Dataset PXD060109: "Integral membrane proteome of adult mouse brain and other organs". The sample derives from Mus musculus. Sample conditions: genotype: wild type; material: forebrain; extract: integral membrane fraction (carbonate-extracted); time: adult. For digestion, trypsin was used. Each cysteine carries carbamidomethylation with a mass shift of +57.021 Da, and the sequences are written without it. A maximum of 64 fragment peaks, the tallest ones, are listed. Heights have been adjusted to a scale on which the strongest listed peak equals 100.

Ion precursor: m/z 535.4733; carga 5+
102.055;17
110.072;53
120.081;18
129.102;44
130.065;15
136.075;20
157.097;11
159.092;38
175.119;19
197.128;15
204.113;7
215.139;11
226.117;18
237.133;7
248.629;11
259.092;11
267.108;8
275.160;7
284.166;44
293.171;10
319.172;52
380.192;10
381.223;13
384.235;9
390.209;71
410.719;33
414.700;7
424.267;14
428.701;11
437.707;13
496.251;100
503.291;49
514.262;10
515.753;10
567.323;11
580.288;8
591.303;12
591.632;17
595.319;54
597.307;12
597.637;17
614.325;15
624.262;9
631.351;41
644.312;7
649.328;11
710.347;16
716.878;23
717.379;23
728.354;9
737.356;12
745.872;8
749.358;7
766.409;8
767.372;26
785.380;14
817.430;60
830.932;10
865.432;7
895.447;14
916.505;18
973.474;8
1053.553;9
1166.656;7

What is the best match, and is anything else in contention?
ELRDVDGVEEVHELHVWQLAGSR (confidence 99%)

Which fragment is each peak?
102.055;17 [a1]
110.072;53 [H immonium]
120.081;18 [?]
129.102;44 [internal GV-CO]
130.065;15 [?]
136.075;20 [?]
157.097;11 [internal GV]
159.092;38 [W immonium]
175.119;19 [y1]
197.128;15 [?]
204.113;7 [?]
215.139;11 [a2]
226.117;18 [?]
237.133;7 [internal VH]
248.629;11 [b4-H2O^2]
259.092;11 [internal EE]
267.108;8 [internal HE]
275.160;7 [?]
284.166;44 [?]
293.171;10 [?]
319.172;52 [y3]
380.192;10 [internal HEL]
381.223;13 [b3-H2O]
384.235;9 [?]
390.209;71 [y4]
410.719;33 [?]
414.700;7 [?]
424.267;14 [?]
428.701;11 [?]
437.707;13 [?]
496.251;100 [b4-H2O]
503.291;49 [y5]
514.262;10 [b4]
515.753;10 [?]
567.323;11 [?]
580.288;8 [?]
591.303;12 [?]
591.632;17 [?]
595.319;54 [b5-H2O]
597.307;12 [y15^3]
597.637;17 [y15^3 isotope]
614.325;15 [y6-NH3]
624.262;9 [?]
631.351;41 [y6]
644.312;7 [?]
649.328;11 [y17^3]
710.347;16 [b6-H2O]
716.878;23 [y12^2]
717.379;23 [y12^2 isotope]
728.354;9 [b6]
737.356;12 [?]
745.872;8 [?]
749.358;7 [?]
766.409;8 [y13^2]
767.372;26 [b7-H2O]
785.380;14 [b7]
817.430;60 [y7]
830.932;10 [y14^2]
865.432;7 [?]
895.447;14 [y15^2]
916.505;18 [y8]
973.474;8 [?]
1053.553;9 [y9]
1166.656;7 [y10]